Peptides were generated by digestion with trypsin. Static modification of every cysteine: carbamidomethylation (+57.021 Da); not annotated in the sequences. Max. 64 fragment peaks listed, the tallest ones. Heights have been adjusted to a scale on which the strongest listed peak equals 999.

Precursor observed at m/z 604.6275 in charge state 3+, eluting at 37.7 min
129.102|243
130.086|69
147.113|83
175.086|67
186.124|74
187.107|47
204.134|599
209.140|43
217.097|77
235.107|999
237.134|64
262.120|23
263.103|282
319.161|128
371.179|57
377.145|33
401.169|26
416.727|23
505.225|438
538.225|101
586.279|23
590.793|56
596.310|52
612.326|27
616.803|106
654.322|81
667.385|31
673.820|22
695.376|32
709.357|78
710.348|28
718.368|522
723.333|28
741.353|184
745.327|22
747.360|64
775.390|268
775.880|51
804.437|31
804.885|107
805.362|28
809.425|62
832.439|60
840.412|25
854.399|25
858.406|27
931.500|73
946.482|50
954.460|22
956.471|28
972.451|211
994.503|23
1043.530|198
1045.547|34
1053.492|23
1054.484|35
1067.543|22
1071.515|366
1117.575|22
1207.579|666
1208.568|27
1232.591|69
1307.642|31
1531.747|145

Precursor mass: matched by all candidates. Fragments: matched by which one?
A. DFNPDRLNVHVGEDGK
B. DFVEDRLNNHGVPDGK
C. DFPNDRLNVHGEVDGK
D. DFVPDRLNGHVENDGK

A = DFNPDRLNVHVGEDGK. b and y ions matched in the spectrum: 22 for A, 8 for B, 18 for C and 7 for D.

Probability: 99%
Fragment assignments:
147.113 y1
204.134 y2
319.161 y3
505.225 y5
741.353 y7
371.179 y7++
840.412 y8
954.460 y9
1067.543 y10
612.326 y11++
718.368 y13++
775.390 y14++
263.103 b2
377.145 b3
745.327 b6
858.406 b7
972.451 b8
1071.515 b9
1208.568 b10
1307.642 b11
654.322 b11++
747.360 b13++
129.102 y1-H2O
130.086 y1-NH3
186.124 y2-H2O
187.107 y2-NH3
586.279 y6-H2O
723.333 y7-H2O
709.357 y13-H2O++
1531.747 y14-H2O
1054.484 b9-NH3
235.107 a2
1043.530 a9
209.140 internal-VH-CO
237.134 internal-VH
262.120 internal-FN
401.169 internal-VGED